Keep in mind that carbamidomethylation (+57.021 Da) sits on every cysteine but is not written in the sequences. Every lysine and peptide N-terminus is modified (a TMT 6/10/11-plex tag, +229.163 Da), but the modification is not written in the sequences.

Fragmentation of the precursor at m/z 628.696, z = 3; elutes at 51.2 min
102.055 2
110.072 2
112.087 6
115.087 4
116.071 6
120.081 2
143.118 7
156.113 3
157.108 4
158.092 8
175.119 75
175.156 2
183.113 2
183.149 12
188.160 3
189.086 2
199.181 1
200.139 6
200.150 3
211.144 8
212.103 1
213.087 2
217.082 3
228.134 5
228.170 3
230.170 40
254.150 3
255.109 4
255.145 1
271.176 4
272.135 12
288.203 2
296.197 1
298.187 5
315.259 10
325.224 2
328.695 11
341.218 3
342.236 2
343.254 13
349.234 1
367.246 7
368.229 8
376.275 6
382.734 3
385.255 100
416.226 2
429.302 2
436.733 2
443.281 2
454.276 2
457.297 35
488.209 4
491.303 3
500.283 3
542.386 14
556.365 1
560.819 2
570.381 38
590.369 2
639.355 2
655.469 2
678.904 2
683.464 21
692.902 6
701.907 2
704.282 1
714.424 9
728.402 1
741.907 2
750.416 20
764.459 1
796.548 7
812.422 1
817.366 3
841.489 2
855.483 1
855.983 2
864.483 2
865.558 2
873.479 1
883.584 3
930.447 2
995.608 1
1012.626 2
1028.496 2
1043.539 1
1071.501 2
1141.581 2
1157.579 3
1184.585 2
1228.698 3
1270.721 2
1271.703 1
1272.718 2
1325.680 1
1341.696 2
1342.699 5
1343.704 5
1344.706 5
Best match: INIILSETDRDPLR
Match confidence: 99%
Runners-up: n/a
Elemental formula: C79[13C]4H143N22[15N]O26 | Theoretical neutral mass: 1883.0679 Da | Bond coverage: 12 of 13 | Organism: Mus musculus
Explained peaks: 102.055 [immonium E], 112.087 [immonium R-NH3], 157.108 [y1-H2O], 158.092 [y1-NH3], 175.119 [y1], 183.149 [internal PL-CO], 189.086 [internal SE-CO], 200.139 [internal NI-CO], 211.144 [internal PL], 213.087 [internal DP], 217.082 [internal SE], 228.134 [internal NI], 230.170 [tag ion], 271.176 [y2-NH3], 272.135 [internal DR], 288.203 [y2], 315.259 [a1], 328.695 [y5^2], 341.218 [internal NII], 343.254 [b1], 367.246 [y3-H2O], 368.229 [y3-NH3], 385.255 [y3], 429.302 [a2], 436.733 [y7^2], 457.297 [b2], 488.209 [internal TDRD], 500.283 [y4], 542.386 [a3], 570.381 [b3], 639.355 [y5-NH3], 655.469 [a4], 683.464 [b4], 692.902 [b10^2], 741.907 [b11-NH3^2], 750.416 [b11^2], 796.548 [b5], 855.483 [b13^2], 855.983 [b13^2 13C], 883.584 [b6], 1012.626 [b7], 1071.501 [y9-NH3], 1184.585 [y10-NH3], 1228.698 [b9]

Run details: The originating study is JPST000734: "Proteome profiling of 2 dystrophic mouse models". The specimen is from Mus musculus. Conditions of this sample: strain: C57BL/6 background; material: tibialis anterior muscle; health: mixed: healthy and Duchenne muscular dystrophy models; multiplexed genotypes: wild type, mdx, mdx52 (3 mice each); fraction: IEF fraction 52. Digestion protease: trypsin. The mass spectrometer used was Q Exactive, with HCD as the fragmentation method.